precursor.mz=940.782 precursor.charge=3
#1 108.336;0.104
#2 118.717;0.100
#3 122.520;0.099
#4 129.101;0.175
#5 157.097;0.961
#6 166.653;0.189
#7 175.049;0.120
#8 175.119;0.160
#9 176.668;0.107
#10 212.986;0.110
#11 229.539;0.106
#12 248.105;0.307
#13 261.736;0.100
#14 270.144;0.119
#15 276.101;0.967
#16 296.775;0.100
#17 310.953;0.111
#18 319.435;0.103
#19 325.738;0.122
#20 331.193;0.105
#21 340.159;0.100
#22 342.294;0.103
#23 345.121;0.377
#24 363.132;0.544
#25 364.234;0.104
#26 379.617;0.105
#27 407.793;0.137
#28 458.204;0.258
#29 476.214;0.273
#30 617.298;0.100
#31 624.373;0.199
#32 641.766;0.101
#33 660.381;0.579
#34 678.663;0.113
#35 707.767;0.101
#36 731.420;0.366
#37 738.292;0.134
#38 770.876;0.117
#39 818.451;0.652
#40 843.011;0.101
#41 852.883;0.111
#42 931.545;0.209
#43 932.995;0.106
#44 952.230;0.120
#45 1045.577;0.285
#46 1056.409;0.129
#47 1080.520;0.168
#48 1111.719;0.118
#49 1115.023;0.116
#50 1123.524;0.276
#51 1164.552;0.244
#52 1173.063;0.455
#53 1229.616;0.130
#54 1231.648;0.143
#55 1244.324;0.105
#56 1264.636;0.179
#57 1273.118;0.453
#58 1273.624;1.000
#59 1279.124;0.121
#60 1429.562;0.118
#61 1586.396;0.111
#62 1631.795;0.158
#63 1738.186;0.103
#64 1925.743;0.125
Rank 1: (+43.01)-TMSIVSYNHLGNNDGENLSAPLQFR
Estimated confidence: 99%
Modified residues: carbamylation on the N-terminus
Molecular formula: C120H186N36O41S
Theoretical neutral mass: 2819.3297 Da
Protein: Inositol-3-phosphate synthase 1 (ISYNA1, Q9NPH2)
Protein positions: 326-350
Species: Homo sapiens
Measured neutral mass: 2819.324 Da
Order not fixed by the main ion series: T1-M2, S6-L10, G11-D14, G15-E16, P21-F24
Fragment matches: y1 at 175.119, a2 at 248.105, b2 at 276.101, b3-H2O at 345.121, b3 at 363.132, b4-H2O at 458.204, b4 at 476.214, y5 at 660.381, y6 at 731.420, y7 at 818.451, y8 at 931.545, y9 at 1045.577, y20-NH3++ at 1115.023, y20++ at 1123.524, y21-NH3++ at 1164.552, y21++ at 1173.063, y22++ at 1229.616, y11 at 1231.648, y23++ at 1273.118, y23++ iso1 at 1273.624, y15 at 1631.795

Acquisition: Sample source (organism): Homo sapiens. Sample details: clinical group: histologically normal; time: fetal; material: heart; extract: SDS-PAGE gel protein fractionation; method: gel fractionation, LTQ Orbitrap Velos; fraction: 09. Digestion was done with trypsin. Fragment ions were generated by HCD.